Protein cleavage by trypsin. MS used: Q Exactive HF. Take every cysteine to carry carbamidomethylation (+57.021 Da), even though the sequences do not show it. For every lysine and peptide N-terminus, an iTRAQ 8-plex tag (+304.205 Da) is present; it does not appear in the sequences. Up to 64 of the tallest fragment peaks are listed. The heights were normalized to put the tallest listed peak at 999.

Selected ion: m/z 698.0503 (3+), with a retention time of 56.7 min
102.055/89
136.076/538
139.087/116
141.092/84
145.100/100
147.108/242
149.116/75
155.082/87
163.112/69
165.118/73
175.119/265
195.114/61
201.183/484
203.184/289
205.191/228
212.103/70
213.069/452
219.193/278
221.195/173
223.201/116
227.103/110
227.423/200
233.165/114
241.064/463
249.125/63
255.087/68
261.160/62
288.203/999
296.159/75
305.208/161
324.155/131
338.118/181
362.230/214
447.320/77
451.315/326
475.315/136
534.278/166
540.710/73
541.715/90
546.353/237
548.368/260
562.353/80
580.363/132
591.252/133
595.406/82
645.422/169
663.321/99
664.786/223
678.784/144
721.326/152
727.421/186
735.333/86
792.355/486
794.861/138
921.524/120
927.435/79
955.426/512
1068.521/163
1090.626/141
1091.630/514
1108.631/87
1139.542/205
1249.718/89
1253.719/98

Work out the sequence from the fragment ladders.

Precursor at m/z 698.0503 and 3+, hence neutral mass 2091.129 Da.

Start at 19.018 (water plus a proton) and follow the y series from the C-terminus:
y1 451.315: +432.297 = K(+304.21)
y2 580.363: +129.048 = E
y3 727.421: +147.058 = F
Between the last y ion and the whole peptide (MH+): 1364.72 = an unresolved gap

b ions read from the N-terminal end; the starting point is a proton (1.007):
b2 534.278: +533.271 = a mass that would fit D + N, after taking off the terminal +304.21
b3 663.321: +129.043 = E
b4 792.355: +129.034 = E
b5 955.426: +163.071 = Y
b6 1068.521: +113.095 = L/I
b7 1139.542: +71.021 = A

The complement of y 727.421 lies 226.18 from b 1139.542: tentatively L/I + L/I

These steps get as far as (533.271 Da)EEYLA(226.18 Da)FEK, leaving the gaps open. L is written for L/I.

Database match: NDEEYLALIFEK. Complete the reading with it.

(+304.21)-ND weighs 533.275, for the gap of 533.271.
LI weighs 226.168, for the gap of 226.18.
Peptide mass: 2091.135 Da (calculated).

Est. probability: 99%
Annotation:
102.055,imm(E)
136.076,imm(Y)
305.208,cleaved tag
451.315,y1
534.278,b2
562.353,y2-H2O
580.363,y2
663.321,b3
727.421,y3
792.355,b4
927.435,a5
955.426,b5
1068.521,b6
1139.542,b7